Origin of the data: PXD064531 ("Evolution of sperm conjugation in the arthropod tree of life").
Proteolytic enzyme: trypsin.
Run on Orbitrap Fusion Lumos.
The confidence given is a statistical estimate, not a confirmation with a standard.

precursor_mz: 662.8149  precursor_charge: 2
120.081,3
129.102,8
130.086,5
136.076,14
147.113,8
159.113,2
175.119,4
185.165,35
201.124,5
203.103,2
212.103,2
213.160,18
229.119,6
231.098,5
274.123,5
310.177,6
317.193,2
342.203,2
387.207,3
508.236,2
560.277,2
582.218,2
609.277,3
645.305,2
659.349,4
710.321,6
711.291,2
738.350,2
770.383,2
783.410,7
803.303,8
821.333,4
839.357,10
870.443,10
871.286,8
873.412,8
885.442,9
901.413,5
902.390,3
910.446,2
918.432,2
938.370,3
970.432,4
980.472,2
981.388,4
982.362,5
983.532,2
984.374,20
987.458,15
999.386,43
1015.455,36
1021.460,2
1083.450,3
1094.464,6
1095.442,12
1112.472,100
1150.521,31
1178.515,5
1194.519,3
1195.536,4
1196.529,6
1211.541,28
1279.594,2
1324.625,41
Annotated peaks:
y1-H2O 129.10
y1-NH3 130.09
Imm-Y 136.08
y1 147.11
a2 185.17
b2 213.16
int LC[Carbamidomethyl] 274.12
y2 310.18
b6 738.35
y6 839.36
a7 873.41
b7 901.41
y7-NH3 982.36
a8 987.46
y7 999.39
b8 1015.46
y8-H2O 1094.46
y8-NH3 1095.44
y8 1112.47
a9 1150.52
b9 1178.52
y9-NH3 1194.52
y9 1211.54
precursor 1324.63
Candidate: LVLC[Carbamidomethyl]ETYNYK with a sodium ion in place of a proton (+21.982 Da) (unlocalised)
Match confidence: strong
Protein match: Glutamine synthetase (g.12758, A0A1B6FKB6)